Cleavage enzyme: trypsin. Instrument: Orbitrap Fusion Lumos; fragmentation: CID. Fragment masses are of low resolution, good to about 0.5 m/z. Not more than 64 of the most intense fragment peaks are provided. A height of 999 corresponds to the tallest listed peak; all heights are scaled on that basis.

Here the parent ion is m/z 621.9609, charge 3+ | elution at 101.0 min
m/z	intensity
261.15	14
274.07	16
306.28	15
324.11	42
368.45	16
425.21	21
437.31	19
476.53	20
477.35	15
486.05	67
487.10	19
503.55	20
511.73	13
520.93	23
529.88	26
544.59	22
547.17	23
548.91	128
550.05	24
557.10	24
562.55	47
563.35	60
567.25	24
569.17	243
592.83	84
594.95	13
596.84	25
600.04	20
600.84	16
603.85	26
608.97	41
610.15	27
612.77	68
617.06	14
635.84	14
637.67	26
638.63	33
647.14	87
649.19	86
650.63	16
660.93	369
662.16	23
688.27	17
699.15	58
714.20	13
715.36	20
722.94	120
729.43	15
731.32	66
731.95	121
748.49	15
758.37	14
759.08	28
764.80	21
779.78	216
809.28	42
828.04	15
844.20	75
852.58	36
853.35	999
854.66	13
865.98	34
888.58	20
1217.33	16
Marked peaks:
647.14 → y_5
592.83 → y_9²⁺
722.94 → y_11²⁺
853.35 → y_13²⁺
569.17 → y_13³⁺
567.25 → b_5
888.58 → b_8
731.32 → y_6-NH3
779.78 → y_12²⁺ or b_13²⁺
Match: SAFNFIHAC(+125.05)TPIMMR (confident)
Modifications: N-ethylmaleimide on C9
Calculated monoisotopic mass: 1862.8630 Da
Explained intensity: 48%
Bond coverage: 6 of 14
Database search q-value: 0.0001
Neutral mass: 1862.861 Da